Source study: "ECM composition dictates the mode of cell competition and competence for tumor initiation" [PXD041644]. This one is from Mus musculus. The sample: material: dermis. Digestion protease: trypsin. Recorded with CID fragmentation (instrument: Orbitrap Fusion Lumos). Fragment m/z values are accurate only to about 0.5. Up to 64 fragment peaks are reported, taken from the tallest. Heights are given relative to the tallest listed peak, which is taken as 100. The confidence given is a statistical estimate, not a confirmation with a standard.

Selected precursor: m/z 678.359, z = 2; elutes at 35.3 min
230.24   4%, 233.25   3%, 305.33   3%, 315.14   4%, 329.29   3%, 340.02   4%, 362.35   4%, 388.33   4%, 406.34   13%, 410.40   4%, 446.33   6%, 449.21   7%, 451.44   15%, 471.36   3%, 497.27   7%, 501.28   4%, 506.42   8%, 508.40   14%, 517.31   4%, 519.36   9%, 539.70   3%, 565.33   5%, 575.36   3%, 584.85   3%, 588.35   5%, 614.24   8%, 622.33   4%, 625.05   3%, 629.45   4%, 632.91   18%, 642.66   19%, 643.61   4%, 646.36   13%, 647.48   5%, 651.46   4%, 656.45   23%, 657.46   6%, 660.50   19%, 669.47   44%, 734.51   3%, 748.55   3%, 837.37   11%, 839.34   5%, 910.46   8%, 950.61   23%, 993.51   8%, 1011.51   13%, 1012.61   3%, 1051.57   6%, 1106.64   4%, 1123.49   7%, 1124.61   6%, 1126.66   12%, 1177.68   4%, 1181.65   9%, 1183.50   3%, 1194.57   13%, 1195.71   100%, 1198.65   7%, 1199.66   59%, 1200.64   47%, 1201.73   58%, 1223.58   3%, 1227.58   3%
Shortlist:
  (tmtpro)-TLC(cam)C(cam)ATIGR - 99%
Calculated mass: 1354.7022 Da; Intensity explained: 24%; Backbone bonds with an ion: 7 of 8; Measured neutral mass: 1354.703 Da; Residues whose order the peaks leave open: none
Fragment assignments:
230.24   4% ?, 233.25   3% ?, 305.33   3% ?, 315.14   4% ?, 329.29   3% ?, 340.02   4% ?, 362.35   4% ?, 388.33   4% ?, 406.34   13% b1+, 410.40   4% ?, 446.33   6% y4+, 449.21   7% ?, 451.44   15% ?, 471.36   3% ?, 497.27   7% ?, 501.28   4% b2-H2O+, 506.42   8% ?, 508.40   14% ?, 517.31   4% y5+, 519.36   9% b2+, 539.70   3% ?, 565.33   5% ?, 575.36   3% ?, 584.85   3% ?, 588.35   5% ?, 614.24   8% ?, 622.33   4% ?, 625.05   3% ?, 629.45   4% ?, 632.91   18% ?, 642.66   19% ?, 643.61   4% ?, 646.36   13% ?, 647.48   5% ?, 651.46   4% a3+, 656.45   23% ?, 657.46   6% ?, 660.50   19% ?, 669.47   44% prec-H2O++, 734.51   3% ?, 748.55   3% ?, 837.37   11% y7+, 839.34   5% b4+, 910.46   8% b5+, 950.61   23% y8+, 993.51   8% b6-H2O+, 1011.51   13% b6+, 1012.61   3% b6+ isotope, 1051.57   6% ?, 1106.64   4% b7-H2O+, 1123.49   7% ?, 1124.61   6% b7+, 1126.66   12% ?, 1177.68   4% ?, 1181.65   9% b8+, 1183.50   3% ?, 1194.57   13% ?, 1195.71   100% ?, 1198.65   7% ?, 1199.66   59% ?, 1200.64   47% ?, 1201.73   58% ?, 1223.58   3% ?, 1227.58   3% ?